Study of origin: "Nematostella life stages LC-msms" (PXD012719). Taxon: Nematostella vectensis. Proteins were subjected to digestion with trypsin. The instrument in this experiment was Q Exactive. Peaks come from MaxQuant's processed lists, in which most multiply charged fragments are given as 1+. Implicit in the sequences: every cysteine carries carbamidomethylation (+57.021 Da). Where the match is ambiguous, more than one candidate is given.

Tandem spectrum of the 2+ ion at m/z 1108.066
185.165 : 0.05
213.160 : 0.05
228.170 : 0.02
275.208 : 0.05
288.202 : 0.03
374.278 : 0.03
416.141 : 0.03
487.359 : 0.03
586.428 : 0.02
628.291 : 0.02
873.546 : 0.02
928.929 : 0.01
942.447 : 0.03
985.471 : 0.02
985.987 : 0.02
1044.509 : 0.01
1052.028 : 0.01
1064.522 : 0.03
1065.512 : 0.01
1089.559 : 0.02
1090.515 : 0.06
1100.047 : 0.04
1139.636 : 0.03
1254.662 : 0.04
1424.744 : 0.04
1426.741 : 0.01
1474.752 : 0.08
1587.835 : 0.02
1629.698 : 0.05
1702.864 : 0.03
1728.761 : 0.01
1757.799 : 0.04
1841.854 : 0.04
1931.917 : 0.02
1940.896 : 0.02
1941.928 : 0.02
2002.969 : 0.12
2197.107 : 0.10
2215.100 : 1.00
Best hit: IVANDDLGYDEHSAEVLVKK
Est. probability: 99%
Other possibilities: none close
PTMs: none; Monoisotopic mass: 2214.1168 Da; From protein: Spectrin beta chain (NEMVEDRAFT_v1g165235, A7S1C0); Organism: Nematostella vectensis; Measured neutral mass: 2214.117 Da; Order taken from the database: I1-V2, N4-D5, G8-Y9, E11-H12, S13-E15
Peak assignments: 185.165 is a2 | 213.160 is b2 | 275.208 is y2 | 374.278 is y3 | 416.141 is internal ANDD | 487.359 is y4 | 586.428 is y5 | 628.291 is b6 | 873.546 is y8 | 1139.636 is y10 | 1254.662 is y11 | 1474.752 is y13 | 1587.835 is y14 | 1629.698 is b15 | 1702.864 is y15 | 1728.761 is b16 | 1841.854 is b17 | 1931.917 is y17 | 1940.896 is b18 | 2002.969 is y18